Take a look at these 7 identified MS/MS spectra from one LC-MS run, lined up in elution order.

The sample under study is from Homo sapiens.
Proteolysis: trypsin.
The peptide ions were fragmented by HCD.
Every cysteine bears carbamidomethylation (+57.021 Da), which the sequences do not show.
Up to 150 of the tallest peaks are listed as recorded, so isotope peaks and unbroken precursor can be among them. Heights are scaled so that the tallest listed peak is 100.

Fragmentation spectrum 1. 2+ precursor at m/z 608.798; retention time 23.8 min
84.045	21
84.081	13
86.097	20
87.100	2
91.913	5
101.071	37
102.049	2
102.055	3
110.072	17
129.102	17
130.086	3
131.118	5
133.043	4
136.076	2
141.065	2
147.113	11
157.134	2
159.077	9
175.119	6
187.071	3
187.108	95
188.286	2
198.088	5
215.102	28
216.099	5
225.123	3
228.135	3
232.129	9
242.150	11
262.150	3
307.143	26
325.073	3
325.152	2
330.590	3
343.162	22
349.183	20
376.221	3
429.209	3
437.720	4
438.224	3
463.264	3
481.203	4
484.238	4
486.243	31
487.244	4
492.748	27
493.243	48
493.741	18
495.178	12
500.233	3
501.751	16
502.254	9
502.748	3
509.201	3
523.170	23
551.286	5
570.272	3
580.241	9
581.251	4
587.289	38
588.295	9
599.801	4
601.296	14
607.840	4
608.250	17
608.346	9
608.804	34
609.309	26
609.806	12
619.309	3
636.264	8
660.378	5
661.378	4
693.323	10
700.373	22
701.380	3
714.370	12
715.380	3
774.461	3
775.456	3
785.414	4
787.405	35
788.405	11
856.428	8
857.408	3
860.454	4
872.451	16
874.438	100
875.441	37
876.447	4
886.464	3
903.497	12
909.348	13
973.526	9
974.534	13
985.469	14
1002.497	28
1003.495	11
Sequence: DVQSSLTHSSR
P(correct): 99%
Alternatives: -
Mods: none
Monoisotopic mass: 1215.5844 Da
Backbone bonds with an ion: 10 of 10
Order not shown by the fragments: none
Ions assigned: imm Q-NH3 (84.05) | imm L/I (86.10) | imm L/I iso1 (87.10) | imm Q (101.07) | imm H (110.07) | y1 (175.12) | a2 (187.11) | internal QS-H2O (198.09) | b2 (215.10) | internal QS (216.10) | internal VQ (228.14) | y2 (262.15) | b3-H2O (325.15) | b3 (343.16) | y3 (349.18) | y8-NH3++ (429.21) | y8++ (437.72) | y8++ iso1 (438.22) | y4 (486.24) | y4 iso1 (487.24) | y9-H2O++ (492.75) | y9-NH3++ (493.24) | y9-NH3++ iso1 (493.74) | y9++ (501.75) | y9++ iso1 (502.25) | y10++ (551.29) | y5 (587.29) | y5 iso1 (588.30) | precursor++ (608.80) | precursor++ iso1 (609.31) | precursor++ iso2 (609.81) | y6 (700.37) | y6 iso1 (701.38) | y7 (787.41) | y7 iso1 (788.41) | y8-H2O (856.43) | y8-NH3 (857.41) | y8 (874.44) | y8 iso1 (875.44) | y8 iso2 (876.45) | y9-NH3 (985.47) | y9 (1002.50) | y9 iso1 (1003.50)

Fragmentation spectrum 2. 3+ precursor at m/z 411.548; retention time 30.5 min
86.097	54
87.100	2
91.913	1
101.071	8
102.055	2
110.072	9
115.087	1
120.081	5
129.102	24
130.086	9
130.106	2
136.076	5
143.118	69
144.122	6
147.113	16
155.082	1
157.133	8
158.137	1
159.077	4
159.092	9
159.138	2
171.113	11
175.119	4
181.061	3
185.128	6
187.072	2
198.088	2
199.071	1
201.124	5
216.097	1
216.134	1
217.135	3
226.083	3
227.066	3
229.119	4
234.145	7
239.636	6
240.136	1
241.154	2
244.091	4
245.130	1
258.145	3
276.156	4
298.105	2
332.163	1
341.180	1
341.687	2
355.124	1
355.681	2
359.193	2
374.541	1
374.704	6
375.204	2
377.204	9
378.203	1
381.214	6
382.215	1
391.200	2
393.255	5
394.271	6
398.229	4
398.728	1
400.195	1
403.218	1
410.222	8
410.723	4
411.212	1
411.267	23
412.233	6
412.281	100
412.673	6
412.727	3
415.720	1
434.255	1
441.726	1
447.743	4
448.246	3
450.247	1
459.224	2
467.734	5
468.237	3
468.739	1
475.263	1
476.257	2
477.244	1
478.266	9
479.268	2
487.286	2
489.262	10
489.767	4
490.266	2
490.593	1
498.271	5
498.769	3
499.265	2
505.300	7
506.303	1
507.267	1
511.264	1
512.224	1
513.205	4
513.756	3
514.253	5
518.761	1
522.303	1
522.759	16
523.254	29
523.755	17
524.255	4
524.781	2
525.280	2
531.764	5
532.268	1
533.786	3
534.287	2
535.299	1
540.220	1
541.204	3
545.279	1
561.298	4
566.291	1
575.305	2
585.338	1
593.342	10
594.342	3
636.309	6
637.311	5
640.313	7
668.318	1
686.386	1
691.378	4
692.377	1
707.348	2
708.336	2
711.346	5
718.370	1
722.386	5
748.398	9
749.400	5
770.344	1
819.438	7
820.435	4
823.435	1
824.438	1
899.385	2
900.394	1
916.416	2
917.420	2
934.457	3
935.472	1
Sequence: GLQDAGWKTEK
P(correct): 99%
Alternatives: -
Mods: none
Monoisotopic mass: 1231.6197 Da
Backbone bonds with an ion: 9 of 10
Order not shown by the fragments: G1-L2
Ions assigned: imm L/I (86.10) | imm L/I iso1 (87.10) | imm Q (101.07) | imm E (102.06) | y1-H2O (129.10) | y1-NH3 (130.09) | y1-H2O iso1 (130.11) | a2 (143.12) | a2 iso1 (144.12) | y1 (147.11) | internal DA-CO (159.08) | imm W (159.09) | b2 (171.11) | internal DA (187.07) | internal QD-CO (216.10) | internal QD (244.09) | y2-H2O (258.15) | y2 (276.16) | y3-H2O (359.19) | y6++ (374.70) | y6++ iso1 (375.20) | y3 (377.20) | y8-NH3++ (459.22) | y8++ (467.73) | y8++ iso1 (468.24) | y8++ iso2 (468.74) | y4-H2O (487.29) | y4 (505.30) | y4 iso1 (506.30) | y9-H2O++ (522.76) | y9-NH3++ (523.25) | y9-NH3++ iso1 (523.76) | y9-NH3++ iso2 (524.26) | y9++ (531.76) | y9++ iso1 (532.27) | y5 (691.38) | y5 iso1 (692.38) | y6 (748.40) | y6 iso1 (749.40) | y7 (819.44) | y7 iso1 (820.44) | y8 (934.46)

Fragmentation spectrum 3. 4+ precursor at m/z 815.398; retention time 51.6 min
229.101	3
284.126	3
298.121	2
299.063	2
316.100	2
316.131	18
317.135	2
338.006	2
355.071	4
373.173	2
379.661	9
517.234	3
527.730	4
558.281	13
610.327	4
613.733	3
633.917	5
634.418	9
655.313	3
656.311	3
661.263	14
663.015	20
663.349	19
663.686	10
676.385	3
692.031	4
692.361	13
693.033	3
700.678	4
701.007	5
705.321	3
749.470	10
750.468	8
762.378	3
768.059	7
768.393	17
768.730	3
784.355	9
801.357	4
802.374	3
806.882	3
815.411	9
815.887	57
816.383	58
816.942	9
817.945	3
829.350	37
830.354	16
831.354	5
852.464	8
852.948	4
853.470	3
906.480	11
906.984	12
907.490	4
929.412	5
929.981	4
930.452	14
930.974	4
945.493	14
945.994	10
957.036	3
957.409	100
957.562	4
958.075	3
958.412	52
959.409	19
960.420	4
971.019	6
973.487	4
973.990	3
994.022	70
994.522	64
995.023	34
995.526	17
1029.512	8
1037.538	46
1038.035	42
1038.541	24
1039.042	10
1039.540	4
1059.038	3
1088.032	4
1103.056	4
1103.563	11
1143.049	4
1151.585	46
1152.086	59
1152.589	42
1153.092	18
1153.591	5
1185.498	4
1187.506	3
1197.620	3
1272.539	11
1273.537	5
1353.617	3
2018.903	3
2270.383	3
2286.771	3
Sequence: (+42.01)-MESRDPAQPMSPGEATQSGARPADRYGLLK
P(correct): 90%
Alternatives: -
Mods: acetylation on the N-terminus
Monoisotopic mass: 3257.5557 Da
Backbone bonds with an ion: 10 of 29
Order not shown by the fragments: M1-D5, G13-E14, A15-D24, R25-K30
Ions assigned: internal PM (229.10) | internal DPA (284.13) | internal PMS-H2O (298.12) | internal PMS (316.13) | internal PMS iso1 (317.14) | b6++ (379.66) | b9++ (527.73) | b5 (661.26) | y19+++ (663.02) | y19+++ iso1 (663.35) | y19+++ iso2 (663.69) | y20+++ (692.03) | y6 (749.47) | y6 iso1 (750.47) | y22+++ (768.06) | y22+++ iso1 (768.39) | y22+++ iso2 (768.73) | a7 (801.36) | b7 (829.35) | b7 iso1 (830.35) | b7 iso2 (831.35) | y16++ (852.46) | a8 (929.41) | y18++ (945.49) | y18++ iso1 (945.99) | b8 (957.41) | b8 iso1 (958.41) | b8 iso2 (959.41) | b8 iso3 (960.42) | y19++ (994.02) | y19++ iso1 (994.52) | y19++ iso2 (995.02) | y19++ iso3 (995.53) | y20++ (1037.54) | y20++ iso1 (1038.04) | y20++ iso2 (1038.54) | y20++ iso3 (1039.04) | y21++ (1103.06) | y21++ iso1 (1103.56) | y22++ (1151.59) | y22++ iso1 (1152.09) | y22++ iso2 (1152.59) | y22++ iso3 (1153.09) | b10 (1185.50) | b11 (1272.54) | b11 iso1 (1273.54)

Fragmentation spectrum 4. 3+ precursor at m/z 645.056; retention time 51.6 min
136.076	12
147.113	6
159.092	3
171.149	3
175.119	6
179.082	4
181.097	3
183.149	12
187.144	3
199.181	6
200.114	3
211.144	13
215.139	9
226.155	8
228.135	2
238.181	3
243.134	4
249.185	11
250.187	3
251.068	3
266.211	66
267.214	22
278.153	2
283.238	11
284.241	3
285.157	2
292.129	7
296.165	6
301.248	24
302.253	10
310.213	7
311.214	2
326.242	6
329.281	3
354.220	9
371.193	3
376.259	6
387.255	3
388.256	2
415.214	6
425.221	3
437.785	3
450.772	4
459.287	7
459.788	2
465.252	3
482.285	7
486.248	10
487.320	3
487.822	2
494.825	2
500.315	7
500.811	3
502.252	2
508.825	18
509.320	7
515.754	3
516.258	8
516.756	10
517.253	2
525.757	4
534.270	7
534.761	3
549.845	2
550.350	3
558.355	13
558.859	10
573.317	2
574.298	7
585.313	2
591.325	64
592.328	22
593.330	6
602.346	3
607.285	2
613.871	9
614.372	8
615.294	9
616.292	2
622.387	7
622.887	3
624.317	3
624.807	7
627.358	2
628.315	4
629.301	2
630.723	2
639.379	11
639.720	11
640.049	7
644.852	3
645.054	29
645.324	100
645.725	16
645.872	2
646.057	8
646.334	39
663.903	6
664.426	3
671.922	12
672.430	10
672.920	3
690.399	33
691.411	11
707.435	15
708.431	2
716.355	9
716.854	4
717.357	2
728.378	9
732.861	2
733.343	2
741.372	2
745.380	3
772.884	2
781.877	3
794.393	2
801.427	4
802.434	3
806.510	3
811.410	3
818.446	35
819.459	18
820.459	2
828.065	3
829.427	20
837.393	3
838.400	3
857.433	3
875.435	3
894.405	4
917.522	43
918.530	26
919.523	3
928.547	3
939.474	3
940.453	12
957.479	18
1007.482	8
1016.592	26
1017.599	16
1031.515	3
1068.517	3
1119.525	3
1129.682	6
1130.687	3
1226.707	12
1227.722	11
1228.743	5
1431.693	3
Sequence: (+43.01)-RGPKPKPLVVQVPTFAR
P(correct): 99%
Alternatives: -
Mods: carbamylation on the N-terminus
Monoisotopic mass: 1932.1421 Da
Backbone bonds with an ion: 10 of 16
Order not shown by the fragments: G2-K4, P5-K6, P13-A16
Ions assigned: y1 (175.12) | internal PL-CO (183.15) | b1 (200.11) | internal PL (211.14) | internal PK (226.16) | internal VQ (228.14) | y5++ (296.17) | internal PLV (310.21) | internal PLV iso1 (311.21) | b6++ (354.22) | b8-NH3++ (450.77) | b8++ (459.29) | b8++ iso1 (459.79) | b4-NH3 (465.25) | b4 (482.29) | b9-NH3++ (500.32) | b9++ (508.83) | b10-NH3++ (549.85) | b10++ (558.36) | b10++ iso1 (558.86) | y5-H2O (573.32) | y5-NH3 (574.30) | y5 (591.33) | y5 iso1 (592.33) | y5 iso2 (593.33) | y11++ (613.87) | y11++ iso1 (614.37) | b11++ (622.39) | b11++ iso1 (622.89) | precursor-NH3+++ (639.38) | precursor+++ (645.05) | b12++ (671.92) | b12++ iso1 (672.43) | y6 (690.40) | b6 (707.44) | y7-NH3 (801.43) | y7-NH3 iso1 (802.43) | y7 (818.45) | y8 (917.52) | y8 iso1 (918.53) | y9 (1016.59) | y9 iso1 (1017.60) | y10 (1129.68) | y10 iso1 (1130.69) | y11 (1226.71)

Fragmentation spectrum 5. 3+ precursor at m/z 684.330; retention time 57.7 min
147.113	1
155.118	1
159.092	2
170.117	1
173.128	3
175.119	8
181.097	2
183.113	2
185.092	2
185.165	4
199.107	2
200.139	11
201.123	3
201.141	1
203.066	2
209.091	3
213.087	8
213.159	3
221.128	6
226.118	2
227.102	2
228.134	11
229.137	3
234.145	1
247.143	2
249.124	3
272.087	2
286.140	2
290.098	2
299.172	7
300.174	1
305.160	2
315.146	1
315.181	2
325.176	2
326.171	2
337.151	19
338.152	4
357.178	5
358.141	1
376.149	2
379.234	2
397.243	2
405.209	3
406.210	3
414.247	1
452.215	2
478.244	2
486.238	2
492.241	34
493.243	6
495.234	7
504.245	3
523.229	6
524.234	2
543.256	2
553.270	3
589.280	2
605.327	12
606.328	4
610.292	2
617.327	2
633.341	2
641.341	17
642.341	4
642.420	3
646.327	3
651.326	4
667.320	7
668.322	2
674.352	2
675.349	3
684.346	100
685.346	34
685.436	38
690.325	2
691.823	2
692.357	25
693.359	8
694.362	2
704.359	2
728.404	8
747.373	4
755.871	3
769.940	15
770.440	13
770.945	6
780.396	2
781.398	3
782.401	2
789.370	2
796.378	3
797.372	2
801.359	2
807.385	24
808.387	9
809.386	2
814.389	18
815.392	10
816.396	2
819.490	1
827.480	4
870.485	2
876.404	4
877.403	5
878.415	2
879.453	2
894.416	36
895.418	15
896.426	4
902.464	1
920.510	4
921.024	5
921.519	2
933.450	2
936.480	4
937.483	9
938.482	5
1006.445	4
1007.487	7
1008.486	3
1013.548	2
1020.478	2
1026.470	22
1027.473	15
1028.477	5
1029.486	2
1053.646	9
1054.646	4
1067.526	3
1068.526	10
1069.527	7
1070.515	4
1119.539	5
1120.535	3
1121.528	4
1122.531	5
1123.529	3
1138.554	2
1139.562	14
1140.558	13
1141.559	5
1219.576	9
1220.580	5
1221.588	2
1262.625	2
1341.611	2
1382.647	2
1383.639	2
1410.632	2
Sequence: EPQWKYPDISDSISTER
P(correct): 99%
Alternatives: -
Mods: none
Monoisotopic mass: 2049.9643 Da
Backbone bonds with an ion: 12 of 16
Order not shown by the fragments: E1-P2, Q3-W4, D8-I9, T15-E16
Ions assigned: imm W (159.09) | internal IS-CO (173.13) | y1 (175.12) | internal IS-H2O (183.11) | internal PD-CO (185.09) | a2 (199.11) | internal IS (201.12) | internal SD (203.07) | b2-H2O (209.09) | internal PD (213.09) | internal PQ (226.12) | b2 (227.10) | internal SDS-H2O (272.09) | internal SDS (290.10) | internal QW (315.15) | internal WK (315.18) | internal PDI (326.17) | b3-H2O (337.15) | b3-H2O iso1 (338.15) | internal YPD (376.15) | y3 (405.21) | internal WKY (478.24) | y4 (492.24) | y4 iso1 (493.24) | internal KYPD (504.25) | b4-H2O (523.23) | b4-H2O iso1 (524.23) | y5 (605.33) | y5 iso1 (606.33) | y11++ (610.29) | b5-H2O (651.33) | y6-H2O (674.35) | y12++ (691.82) | y6 (692.36) | y6 iso1 (693.36) | y6 iso2 (694.36) | y13++ (755.87) | y7-H2O (789.37) | y7 (807.39) | y7 iso1 (808.39) | y7 iso2 (809.39) | b6-H2O (814.39) | b6-H2O iso1 (815.39) | b6-H2O iso2 (816.40) | y8-H2O (876.40) | y8 (894.42) | y8 iso1 (895.42) | y8 iso2 (896.43) | b8-H2O (1026.47) | b8-H2O iso1 (1027.47) | b8-H2O iso2 (1028.48) | b8-H2O iso3 (1029.49) | y10 (1122.53) | y10 iso1 (1123.53) | b9-H2O (1139.56) | b9-H2O iso1 (1140.56) | b9-H2O iso2 (1141.56) | y11 (1219.58) | y11 iso1 (1220.58) | y11 iso2 (1221.59) | b11-H2O (1341.61) | y12 (1382.65) | y12 iso1 (1383.64)

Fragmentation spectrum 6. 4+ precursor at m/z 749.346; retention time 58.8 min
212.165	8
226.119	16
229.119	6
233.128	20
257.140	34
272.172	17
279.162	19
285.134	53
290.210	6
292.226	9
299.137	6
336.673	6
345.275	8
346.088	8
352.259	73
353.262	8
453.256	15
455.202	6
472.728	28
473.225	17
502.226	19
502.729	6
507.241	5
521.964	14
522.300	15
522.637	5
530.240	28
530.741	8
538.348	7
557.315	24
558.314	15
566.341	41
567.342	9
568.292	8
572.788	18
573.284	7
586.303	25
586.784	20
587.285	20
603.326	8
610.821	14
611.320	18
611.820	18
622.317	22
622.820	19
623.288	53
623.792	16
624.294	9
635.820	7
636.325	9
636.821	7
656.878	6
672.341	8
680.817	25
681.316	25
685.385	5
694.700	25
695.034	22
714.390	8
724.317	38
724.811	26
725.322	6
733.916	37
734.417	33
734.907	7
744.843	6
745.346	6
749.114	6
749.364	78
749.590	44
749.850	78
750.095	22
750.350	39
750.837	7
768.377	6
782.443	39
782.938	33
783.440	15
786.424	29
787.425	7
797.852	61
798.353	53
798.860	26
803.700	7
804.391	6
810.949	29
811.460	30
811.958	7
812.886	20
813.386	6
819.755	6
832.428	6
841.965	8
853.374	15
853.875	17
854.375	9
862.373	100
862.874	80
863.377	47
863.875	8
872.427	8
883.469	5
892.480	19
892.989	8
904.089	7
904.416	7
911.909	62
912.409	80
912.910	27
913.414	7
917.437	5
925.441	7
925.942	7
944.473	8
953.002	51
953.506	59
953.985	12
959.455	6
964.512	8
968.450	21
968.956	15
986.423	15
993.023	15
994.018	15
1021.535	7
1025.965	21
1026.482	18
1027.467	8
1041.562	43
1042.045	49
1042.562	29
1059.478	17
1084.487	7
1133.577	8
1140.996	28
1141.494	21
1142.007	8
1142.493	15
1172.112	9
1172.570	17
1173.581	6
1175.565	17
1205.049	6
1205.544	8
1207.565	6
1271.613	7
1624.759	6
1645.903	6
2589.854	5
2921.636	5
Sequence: HFSTLKDDDLVEFSDLESEDDERPR
P(correct): 99%
Alternatives: -
Mods: none
Monoisotopic mass: 2993.3527 Da
Backbone bonds with an ion: 14 of 24
Order not shown by the fragments: H1-F2, S3-L5, S14-D15, L16-E17, S18-D20, E22-R23, P24-R25
Ions assigned: internal DL (229.12) | a2 (257.14) | y2 (272.17) | y4++ (279.16) | b2 (285.13) | y5++ (336.67) | internal DDD (346.09) | b4-H2O (455.20) | b8++ (472.73) | y8++ (502.23) | y8++ iso1 (502.73) | b9++ (530.24) | b9++ iso1 (530.74) | y4 (557.32) | y4 iso1 (558.31) | b5-H2O (568.29) | b5 (586.30) | b10++ (586.78) | b10++ iso1 (587.29) | y10++ (623.29) | y10++ iso1 (623.79) | y10++ iso2 (624.29) | b11++ (636.33) | b11++ iso1 (636.82) | y5 (672.34) | b6 (714.39) | y12++ (724.32) | precursor-H2O++++ (744.84) | y13++ (797.85) | y13++ iso1 (798.35) | y13++ iso2 (798.86) | y20+++ (803.70) | y14-H2O++ (853.37) | y14-H2O++ iso1 (853.88) | y14-H2O++ iso2 (854.38) | y14++ (862.37) | y14++ iso1 (862.87) | y14++ iso2 (863.38) | y14++ iso3 (863.88) | y23+++ (904.09) | y23+++ iso1 (904.42) | y15++ (911.91) | y15++ iso1 (912.41) | y15++ iso2 (912.91) | y15++ iso3 (913.41) | y16-H2O++ (959.46) | y16++ (968.45) | y16++ iso1 (968.96) | y8-NH3 (986.42) | y17++ (1025.97) | b9 (1059.48) | y19++ (1141.00) | y19++ iso1 (1141.49) | b10 (1172.57) | b10 iso1 (1173.58) | y20++ (1205.05) | y20++ iso1 (1205.54) | b11 (1271.61)

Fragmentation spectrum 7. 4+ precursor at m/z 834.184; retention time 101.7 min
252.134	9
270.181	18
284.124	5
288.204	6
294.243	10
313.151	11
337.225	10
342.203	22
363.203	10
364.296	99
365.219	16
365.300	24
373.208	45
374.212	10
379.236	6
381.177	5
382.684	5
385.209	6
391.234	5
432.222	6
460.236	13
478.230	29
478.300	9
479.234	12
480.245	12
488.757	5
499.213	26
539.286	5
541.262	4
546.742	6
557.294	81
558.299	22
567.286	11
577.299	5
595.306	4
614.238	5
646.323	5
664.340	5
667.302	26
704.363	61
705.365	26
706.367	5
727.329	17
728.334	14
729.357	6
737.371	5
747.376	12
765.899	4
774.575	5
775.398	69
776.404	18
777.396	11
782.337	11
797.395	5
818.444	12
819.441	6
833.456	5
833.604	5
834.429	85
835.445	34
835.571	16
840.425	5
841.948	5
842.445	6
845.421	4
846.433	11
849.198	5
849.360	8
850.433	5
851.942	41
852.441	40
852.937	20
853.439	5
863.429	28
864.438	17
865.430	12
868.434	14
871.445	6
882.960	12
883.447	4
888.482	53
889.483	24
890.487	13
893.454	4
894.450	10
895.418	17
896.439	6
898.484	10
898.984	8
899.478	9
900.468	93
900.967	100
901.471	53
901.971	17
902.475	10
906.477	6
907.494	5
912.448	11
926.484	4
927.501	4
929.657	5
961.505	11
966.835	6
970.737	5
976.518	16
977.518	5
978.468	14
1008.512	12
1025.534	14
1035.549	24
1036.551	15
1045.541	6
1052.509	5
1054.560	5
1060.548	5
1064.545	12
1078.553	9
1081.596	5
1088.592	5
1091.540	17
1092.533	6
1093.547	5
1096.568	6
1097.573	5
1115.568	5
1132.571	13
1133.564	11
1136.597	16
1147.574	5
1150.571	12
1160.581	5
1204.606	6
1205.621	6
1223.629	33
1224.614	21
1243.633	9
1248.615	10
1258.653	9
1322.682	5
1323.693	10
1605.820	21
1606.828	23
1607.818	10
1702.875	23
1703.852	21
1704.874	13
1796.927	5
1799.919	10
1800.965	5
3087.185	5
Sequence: (+43.01)-ILDPNTGEPAPVLSSPPPADVSTFLAFPSPEK
P(correct): 90%
Alternatives: -
Mods: carbamylation on the N-terminus
Monoisotopic mass: 3332.6816 Da
Backbone bonds with an ion: 14 of 31
Order not shown by the fragments: I1-L2, P4-S15, P18-V21, P30-K32
Ions assigned: b2 (270.18) | internal GEP (284.12) | internal PNT (313.15) | internal PPPA (363.20) | internal PAPV (365.22) | y3 (373.21) | y3 iso1 (374.21) | internal PPAD (381.18) | b3 (385.21) | y4 (460.24) | internal PPPAD (478.23) | internal PAPVL (478.30) | internal PPPAD iso1 (479.23) | internal PPADV (480.25) | internal PNTGE (499.21) | y5-H2O (539.29) | y5 (557.29) | y5 iso1 (558.30) | internal PPPADV (577.30) | y6 (704.36) | y6 iso1 (705.37) | y6 iso2 (706.37) | y7 (775.40) | y7 iso1 (776.40) | y16++ (851.94) | y16++ iso1 (852.44) | y16++ iso2 (852.94) | y16++ iso3 (853.44) | y8 (888.48) | y8 iso1 (889.48) | y8 iso2 (890.49) | y17++ (900.47) | y17++ iso1 (900.97) | y17++ iso2 (901.47) | y17++ iso3 (901.97) | y9 (1035.55) | y9 iso1 (1036.55) | y10 (1136.60) | y11-H2O (1205.62) | y11 (1223.63) | y15 (1605.82) | y15 iso1 (1606.83) | y16 (1702.88) | y17 (1799.92)